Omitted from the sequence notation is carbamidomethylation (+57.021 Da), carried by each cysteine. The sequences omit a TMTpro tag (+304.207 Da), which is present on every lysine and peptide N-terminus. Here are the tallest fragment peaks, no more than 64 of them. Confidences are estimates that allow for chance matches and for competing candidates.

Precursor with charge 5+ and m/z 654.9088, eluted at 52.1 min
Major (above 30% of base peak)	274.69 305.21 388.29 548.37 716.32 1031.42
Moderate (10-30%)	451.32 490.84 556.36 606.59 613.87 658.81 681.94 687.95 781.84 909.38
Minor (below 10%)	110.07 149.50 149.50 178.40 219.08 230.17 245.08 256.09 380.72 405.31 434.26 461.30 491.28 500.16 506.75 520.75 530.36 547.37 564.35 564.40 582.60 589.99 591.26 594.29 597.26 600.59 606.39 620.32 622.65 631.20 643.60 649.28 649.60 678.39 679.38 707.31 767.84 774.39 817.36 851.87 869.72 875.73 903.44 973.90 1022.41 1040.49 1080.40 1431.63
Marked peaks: 451.32 = y1, 548.37 = y2, 274.69 = y2²⁺, 490.84 = y3²⁺, 556.36 = y4²⁺, 613.87 = y5²⁺, 678.39 = y6²⁺, 434.26 = b1, 491.28 = b2, 774.39 = b5, 903.44 = b6, 1040.49 = b7, 520.75 = b7²⁺, 594.29 = b8²⁺, 658.81 = b9²⁺, 1431.63 = b10, 716.32 = b10²⁺, 781.84 = b11²⁺, 817.36 = b12²⁺, 1080.40 = b16²⁺, 530.36 = y2-H2O, 707.31 = b10-H2O²⁺, 851.87 = b13-H3PO4²⁺, 909.38 = b14-H3PO4²⁺, 973.90 = b15-H3PO4²⁺, 1031.42 = b16-H3PO4²⁺, 245.08 = int(ED), 564.35 = int(MK), 679.38 = int(DMK), 110.07 = immonium H, 305.21 = intact tag
Possible sequences:
* EGPGEEHFEDMAS(+79.97)DEDMKPK [confident]
PTMs: phosphorylation on S13
Chemical formula: C118[13C]21H216N27[15N]6O50PS2
Theoretical neutral mass: 3269.5079 Da
Error: -0.1 ppm
Backbone bonds with an ion: 16 of 19
Organism: Homo sapiens
Order taken from the database: P3-E5, S13-D14

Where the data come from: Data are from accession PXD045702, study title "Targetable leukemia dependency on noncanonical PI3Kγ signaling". Origin (species): Homo sapiens. Recorded for this sample: extract: phosphopeptide enrichment (Fe-NTA). Protease used: trypsin. Instrument = Orbitrap Fusion Lumos; fragmentation = HCD.